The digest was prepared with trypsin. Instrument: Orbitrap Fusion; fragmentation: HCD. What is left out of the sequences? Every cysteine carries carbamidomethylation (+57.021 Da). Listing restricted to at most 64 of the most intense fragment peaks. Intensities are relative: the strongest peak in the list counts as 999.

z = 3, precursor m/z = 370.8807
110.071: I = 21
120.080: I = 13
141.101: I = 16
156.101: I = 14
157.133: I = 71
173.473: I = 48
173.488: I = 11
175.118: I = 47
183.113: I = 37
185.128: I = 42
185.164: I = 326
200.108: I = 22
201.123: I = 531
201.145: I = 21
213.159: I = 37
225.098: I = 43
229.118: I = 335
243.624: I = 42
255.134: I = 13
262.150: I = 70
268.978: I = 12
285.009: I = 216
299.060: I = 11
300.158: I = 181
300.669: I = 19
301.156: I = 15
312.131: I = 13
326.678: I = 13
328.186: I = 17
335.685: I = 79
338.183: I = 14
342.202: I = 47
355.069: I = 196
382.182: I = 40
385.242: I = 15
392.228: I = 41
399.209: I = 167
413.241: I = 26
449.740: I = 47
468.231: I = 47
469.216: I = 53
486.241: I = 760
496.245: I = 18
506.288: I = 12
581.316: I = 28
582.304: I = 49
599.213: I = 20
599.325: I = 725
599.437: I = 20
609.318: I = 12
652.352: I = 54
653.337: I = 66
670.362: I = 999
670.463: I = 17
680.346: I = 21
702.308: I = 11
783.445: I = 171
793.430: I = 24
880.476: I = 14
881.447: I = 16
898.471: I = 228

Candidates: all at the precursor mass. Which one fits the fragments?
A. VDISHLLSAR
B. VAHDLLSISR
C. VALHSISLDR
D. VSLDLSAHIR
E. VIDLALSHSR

E

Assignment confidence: 99%
Assigned peaks: 670.36 = y6+, 486.24 = y4+, 599.33 = y5+, 201.12 = int. LS, 229.12 = int. ID, 185.16 = a2+, 898.47 = y8+, 300.16 = int. DLA, 783.45 = y7+, 399.21 = y3+, 335.69 = y6++, 157.13 = int. LA-CO, 262.15 = y2+, 653.34 = y6-NH3+, 652.35 = y6-H2O+, 469.22 = y4-NH3+, 582.30 = y5-NH3+, 468.23 = y4-H2O+, 175.12 = y1+, 342.20 = int. IDL, 449.74 = y8++, 225.10 = int. SH, 243.62 = y4++, 185.13 = int. LA, 392.23 = y7++, 382.18 = y3-NH3+, 213.16 = b2+, 183.11 = int. LS-H2O, 581.32 = y5-H2O+, 413.24 = int. IDLA, 200.11 = y3++, 110.07 = immonium H, 328.19 = b3+, 881.45 = y8-NH3+, 385.24 = int. LALS, 338.18 = int. LSH, 312.13 = int. SHS, 326.68 = y6-H2O++